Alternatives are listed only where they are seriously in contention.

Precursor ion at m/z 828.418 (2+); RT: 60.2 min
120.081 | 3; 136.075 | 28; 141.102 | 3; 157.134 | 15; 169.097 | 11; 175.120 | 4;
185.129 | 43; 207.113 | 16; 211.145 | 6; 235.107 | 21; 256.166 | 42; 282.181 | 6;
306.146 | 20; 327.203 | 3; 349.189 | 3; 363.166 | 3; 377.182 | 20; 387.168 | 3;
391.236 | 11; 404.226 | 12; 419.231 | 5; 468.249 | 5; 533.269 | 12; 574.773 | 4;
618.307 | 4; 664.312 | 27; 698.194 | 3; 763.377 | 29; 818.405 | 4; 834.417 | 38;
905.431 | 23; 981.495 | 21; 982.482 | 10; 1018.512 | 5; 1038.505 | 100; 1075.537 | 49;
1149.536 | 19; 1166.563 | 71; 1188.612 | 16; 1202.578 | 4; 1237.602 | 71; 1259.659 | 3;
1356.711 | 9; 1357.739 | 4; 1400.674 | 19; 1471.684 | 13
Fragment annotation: 1038.505 -> y10, 1237.602 -> y12, 1166.563 -> y11, 185.129 -> b2, 256.166 -> b3, 834.417 -> y8, 763.377 -> y7, 136.075 -> imm(Y), 664.312 -> y6, 235.107 -> int. AY, 981.495 -> y9, 306.146 -> int. AAY, 377.182 -> int. AAYA, 1149.536 -> y11-NH3, 1400.674 -> y13, 207.113 -> int. AY-CO, 157.134 -> a2, 404.226 -> y4, 533.269 -> y5, 391.236 -> a4, 419.231 -> b4, 175.120 -> y1, 363.166 -> int. YAQ, 120.081 -> imm(F)
Candidates:
1. IAAYAQGFAVMEAASR (99%)
Monoisotopic mass: 1654.8137 Da; Explained intensity: 77%; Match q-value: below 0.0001; From protein: 6-phosphogluconate dehydrogenase, decarboxylating (gnd, Q579X5); Measured neutral mass: 1654.821 Da

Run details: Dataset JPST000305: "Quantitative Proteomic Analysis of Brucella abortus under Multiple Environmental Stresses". The sample was prepared from Brucella abortus. Recorded for this sample: strain: 104-M; material: cells. Digested with trypsin. Note that the instrument was Q Exactive.